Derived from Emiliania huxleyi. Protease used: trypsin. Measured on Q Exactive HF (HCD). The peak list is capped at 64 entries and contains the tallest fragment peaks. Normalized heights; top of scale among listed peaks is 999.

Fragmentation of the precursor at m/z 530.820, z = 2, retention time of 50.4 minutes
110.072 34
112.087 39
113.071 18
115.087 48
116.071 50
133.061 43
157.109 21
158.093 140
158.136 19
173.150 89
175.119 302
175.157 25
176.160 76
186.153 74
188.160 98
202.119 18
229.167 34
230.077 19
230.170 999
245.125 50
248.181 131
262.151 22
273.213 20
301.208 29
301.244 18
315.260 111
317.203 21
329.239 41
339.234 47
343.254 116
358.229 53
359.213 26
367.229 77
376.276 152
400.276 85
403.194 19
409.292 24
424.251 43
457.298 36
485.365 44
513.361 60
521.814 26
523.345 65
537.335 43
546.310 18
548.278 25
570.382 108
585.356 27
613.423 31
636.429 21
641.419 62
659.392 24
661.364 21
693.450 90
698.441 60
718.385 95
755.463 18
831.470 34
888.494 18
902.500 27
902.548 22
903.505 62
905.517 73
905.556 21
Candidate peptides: {"[TMT6plex]-LGLGAGTSR": "99%"}
Mods: a TMT 6/10/11-plex tag on the N-terminus; Chemical formula: C42[13C]4H82N13[15N]O14; Theoretical neutral mass: 1059.6239 Da; Share of listed intensity explained: 56%; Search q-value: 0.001
Annotated peaks:
175.119  y1
262.151  y2
548.278  y6
661.364  y7
718.385  y8
343.254  b1
400.276  b2
513.361  b3
570.382  b4
641.419  b5
698.441  b6
157.109  y1-H2O
158.093  y1-NH3
245.125  y2-NH3
403.194  y4-NH3
315.260  a1
485.365  a3
613.423  a5
521.814  parent-H2O 2+
112.087  immonium R-NH3
230.170  cleaved tag